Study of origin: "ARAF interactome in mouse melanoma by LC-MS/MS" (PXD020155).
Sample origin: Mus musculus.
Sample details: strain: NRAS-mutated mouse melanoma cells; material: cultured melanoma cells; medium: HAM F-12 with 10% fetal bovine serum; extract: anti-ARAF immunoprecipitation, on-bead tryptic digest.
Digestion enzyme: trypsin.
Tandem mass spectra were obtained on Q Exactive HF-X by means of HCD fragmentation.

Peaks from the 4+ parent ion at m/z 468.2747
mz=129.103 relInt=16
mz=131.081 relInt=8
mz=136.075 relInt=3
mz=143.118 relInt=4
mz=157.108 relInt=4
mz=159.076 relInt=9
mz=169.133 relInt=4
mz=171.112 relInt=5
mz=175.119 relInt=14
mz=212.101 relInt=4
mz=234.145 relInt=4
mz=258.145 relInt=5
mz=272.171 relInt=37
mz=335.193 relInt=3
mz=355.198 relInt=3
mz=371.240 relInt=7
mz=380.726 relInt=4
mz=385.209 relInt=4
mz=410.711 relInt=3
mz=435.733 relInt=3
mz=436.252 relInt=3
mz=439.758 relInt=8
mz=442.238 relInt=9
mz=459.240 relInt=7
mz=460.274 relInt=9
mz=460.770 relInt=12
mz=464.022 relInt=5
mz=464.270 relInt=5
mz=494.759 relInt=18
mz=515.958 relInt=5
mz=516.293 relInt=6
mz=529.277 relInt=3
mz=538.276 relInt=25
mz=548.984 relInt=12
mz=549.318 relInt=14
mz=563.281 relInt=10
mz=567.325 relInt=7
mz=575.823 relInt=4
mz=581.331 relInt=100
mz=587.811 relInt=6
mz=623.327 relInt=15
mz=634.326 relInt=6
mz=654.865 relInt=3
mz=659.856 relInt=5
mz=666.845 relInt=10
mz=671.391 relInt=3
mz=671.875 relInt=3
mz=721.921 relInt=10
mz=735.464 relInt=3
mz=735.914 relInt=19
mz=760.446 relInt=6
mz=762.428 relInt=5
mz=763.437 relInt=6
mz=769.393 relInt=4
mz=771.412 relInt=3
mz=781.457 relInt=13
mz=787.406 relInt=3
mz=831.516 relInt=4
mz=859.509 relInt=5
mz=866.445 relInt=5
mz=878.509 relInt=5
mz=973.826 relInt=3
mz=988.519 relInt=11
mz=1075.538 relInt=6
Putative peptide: KPVARPAPAVPTGAREPR - fairly confident
PTMs: none; Calculated mass: 1869.0697 Da; Protein match: ATP-dependent RNA helicase DHX29 (Dhx29, Q6PGC1); Position in protein: 40-57; Taxon: Mus musculus; Observed mass: 1869.070 Da; Order not fixed by the main ion series: A4-R5, P6-A7, P8-V10, P11-E16
Peaks accounted for: 581.331 -> y17³⁺, 272.171 -> y2, 175.119 -> y1, 549.318 -> y16³⁺ isotope, 548.984 -> y16³⁺, 442.238 -> y8²⁺, 516.293 -> y15³⁺ isotope, 515.958 -> y15³⁺, 464.022 -> precursor-NH3⁴⁺, 866.445 -> y8-NH3, 464.270 -> precursor-NH3⁴⁺ isotope, 659.856 -> y13²⁺, 575.823 -> y11²⁺, 157.108 -> y1-H2O, 769.393 -> y7-NH3, 355.198 -> VPTG internal, 436.252 -> y17⁴⁺
Probably mixed in: ASAVSPEKAPMTSK, charge 3, m/z 468.58; its peaks: 159.076 -> b2, 234.145 -> y2, 335.193 -> y3, 563.281 -> y5, 634.326 -> y6, 988.519 -> y9, 1075.538 -> y10